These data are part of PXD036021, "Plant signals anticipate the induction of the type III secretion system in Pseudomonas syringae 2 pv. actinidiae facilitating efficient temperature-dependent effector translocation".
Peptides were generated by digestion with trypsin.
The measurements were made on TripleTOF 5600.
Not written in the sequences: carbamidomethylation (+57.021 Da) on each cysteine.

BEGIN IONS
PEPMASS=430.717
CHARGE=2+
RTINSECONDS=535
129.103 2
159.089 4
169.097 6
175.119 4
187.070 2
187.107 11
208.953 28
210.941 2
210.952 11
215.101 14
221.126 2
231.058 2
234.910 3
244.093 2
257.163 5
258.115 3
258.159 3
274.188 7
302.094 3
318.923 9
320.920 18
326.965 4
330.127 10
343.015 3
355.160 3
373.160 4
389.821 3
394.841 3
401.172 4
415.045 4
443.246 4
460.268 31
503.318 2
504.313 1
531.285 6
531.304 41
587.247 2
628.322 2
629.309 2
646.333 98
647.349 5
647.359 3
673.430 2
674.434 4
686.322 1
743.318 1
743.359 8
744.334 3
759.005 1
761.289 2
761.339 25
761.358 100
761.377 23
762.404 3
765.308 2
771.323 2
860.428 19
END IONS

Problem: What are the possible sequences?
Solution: VDDAWVR
Confidence: 99%

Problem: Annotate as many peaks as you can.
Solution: 175.12 (y1) | 274.19 (y2) | 460.27 (y3) | 531.30 (y4) | 646.33 (y5) | 761.36 (y6) | 215.10 (b2) | 330.13 (b3) | 401.17 (b4) | 587.25 (b5) | 686.32 (b6) | 257.16 (y2-NH3) | 443.25 (y3-NH3) | 628.32 (y5-H2O) | 629.31 (y5-NH3) | 743.36 (y6-H2O) | 744.33 (y6-NH3) | 187.11 (a2) | 860.43 (parent) | 187.07 (DA internal) | 159.09 (immonium W)

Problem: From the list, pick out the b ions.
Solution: b2, b3, b4, b5 and b6.

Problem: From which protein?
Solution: Transporter (BW686_24620, A0A244EK04), residues 33 to 39 (not unique: other genes encoding it, 7).

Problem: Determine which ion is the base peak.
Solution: The m/z 761.358 peak is y6, meaning the last 6 residues (DDAWVR), charge 1+.